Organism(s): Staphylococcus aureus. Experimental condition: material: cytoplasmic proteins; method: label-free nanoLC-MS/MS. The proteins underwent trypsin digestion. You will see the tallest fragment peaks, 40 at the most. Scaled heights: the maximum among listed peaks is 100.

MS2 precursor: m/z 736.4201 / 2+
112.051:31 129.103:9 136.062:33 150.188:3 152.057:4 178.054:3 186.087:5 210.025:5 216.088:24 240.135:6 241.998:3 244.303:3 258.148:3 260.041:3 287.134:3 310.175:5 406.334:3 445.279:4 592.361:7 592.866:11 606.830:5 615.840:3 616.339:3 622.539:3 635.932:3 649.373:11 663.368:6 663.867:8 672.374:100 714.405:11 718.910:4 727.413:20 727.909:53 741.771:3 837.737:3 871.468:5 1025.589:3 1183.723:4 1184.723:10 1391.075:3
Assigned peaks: 445.279 y4 | 258.148 b3 +GTV | 871.468 b9 | 606.830 b12++ +RGQ | 663.368 b13++ +I | 129.103 y1-H2O | 1025.589 y9-NH3 | 240.135 b3-H2O | 727.413 precursor-H2O++ | 727.909 precursor-NH3++ | 663.867 b13++ iso1
Sequence: GTVATGRVERGQIK
ID confidence: fairly high, 90%
Alternative assignments: none found
PTMs: none
Chemical formula: C61H110N22O20
Mass error: -0.7 ppm
Explained intensity: 28%
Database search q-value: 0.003
From protein: Elongation factor Tu (tuf, P64028)
Organism: Staphylococcus aureus
Precursor neutral mass: 1470.826 Da
Order taken from the database: G1-V3, A4-E9, G11-Q12